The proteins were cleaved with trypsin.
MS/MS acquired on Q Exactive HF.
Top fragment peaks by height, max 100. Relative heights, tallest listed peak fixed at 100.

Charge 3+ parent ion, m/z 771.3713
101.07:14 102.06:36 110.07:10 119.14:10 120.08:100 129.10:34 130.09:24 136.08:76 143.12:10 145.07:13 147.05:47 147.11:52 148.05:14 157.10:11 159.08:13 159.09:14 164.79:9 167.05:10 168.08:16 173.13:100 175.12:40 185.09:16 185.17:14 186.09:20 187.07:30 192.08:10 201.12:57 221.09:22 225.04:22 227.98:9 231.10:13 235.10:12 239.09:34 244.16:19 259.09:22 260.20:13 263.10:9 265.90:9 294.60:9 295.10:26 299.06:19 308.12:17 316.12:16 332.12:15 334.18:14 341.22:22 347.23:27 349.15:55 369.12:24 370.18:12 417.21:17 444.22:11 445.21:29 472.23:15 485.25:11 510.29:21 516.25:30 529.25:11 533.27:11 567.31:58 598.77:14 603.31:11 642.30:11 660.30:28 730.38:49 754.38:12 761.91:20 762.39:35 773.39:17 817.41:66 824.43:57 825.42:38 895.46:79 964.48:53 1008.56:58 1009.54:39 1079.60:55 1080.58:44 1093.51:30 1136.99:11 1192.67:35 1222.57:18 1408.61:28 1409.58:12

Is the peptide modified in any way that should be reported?
Modifications to report: none.

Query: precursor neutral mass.
2311.092 Da, where the mass equals 3 times (m/z − 1.00728).

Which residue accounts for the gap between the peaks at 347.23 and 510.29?
A difference of 163.06 is observed; it matches tyrosine (Y), residue mass 163.06.

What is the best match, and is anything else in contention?
SLTTSGMLLGEEEFSYGYSLK
Estimated confidence: 0.99

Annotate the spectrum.
147.11  y1
260.20  y2
347.23  y3
510.29  y4
567.31  y5
730.38  y6
817.41  y7
964.48  y8
1093.51  y9
1222.57  y10
1408.61  y12
201.12  b2
129.10  y1-H2O
130.09  y1-NH3
529.25  b6-H2O
660.30  b7-H2O
773.39  b8-H2O
173.13  a2
308.12  int SYG
316.12  int GEE
102.06  E immonium
120.08  F immonium
136.08  Y immonium